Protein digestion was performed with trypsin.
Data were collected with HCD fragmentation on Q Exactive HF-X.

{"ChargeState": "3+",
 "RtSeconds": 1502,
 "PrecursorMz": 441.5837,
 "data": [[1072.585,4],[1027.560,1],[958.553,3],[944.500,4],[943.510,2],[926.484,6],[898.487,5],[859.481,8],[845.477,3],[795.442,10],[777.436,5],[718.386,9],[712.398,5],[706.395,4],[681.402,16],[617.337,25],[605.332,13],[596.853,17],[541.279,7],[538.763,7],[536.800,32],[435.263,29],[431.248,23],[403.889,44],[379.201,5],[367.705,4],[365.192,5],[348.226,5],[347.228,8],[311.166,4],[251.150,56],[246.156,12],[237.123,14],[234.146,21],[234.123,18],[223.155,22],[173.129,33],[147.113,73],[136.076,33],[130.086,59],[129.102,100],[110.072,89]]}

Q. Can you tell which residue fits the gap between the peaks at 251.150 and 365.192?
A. The gap comes to 114.042. The residue that fits is asparagine (N), residue mass 114.043.

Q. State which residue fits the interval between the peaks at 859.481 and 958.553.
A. The spacing comes out at 99.072. That corresponds to valine (V), residue mass 99.068.

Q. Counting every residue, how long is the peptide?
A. 11 residues long.

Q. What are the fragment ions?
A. 110.072 -> imm H, 129.102 -> y1-H2O, 130.086 -> y1-NH3, 147.113 -> y1, 223.155 -> a2, 251.150 -> b2, 365.192 -> b3, 367.705 -> b6 2+, 379.201 -> y3, 403.889 -> y10 3+, 536.800 -> y9 2+, 605.332 -> y10 2+, 859.481 -> y7, 958.553 -> y8, 1072.585 -> y9

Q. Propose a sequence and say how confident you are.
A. LHNVNRPLTMK (99%)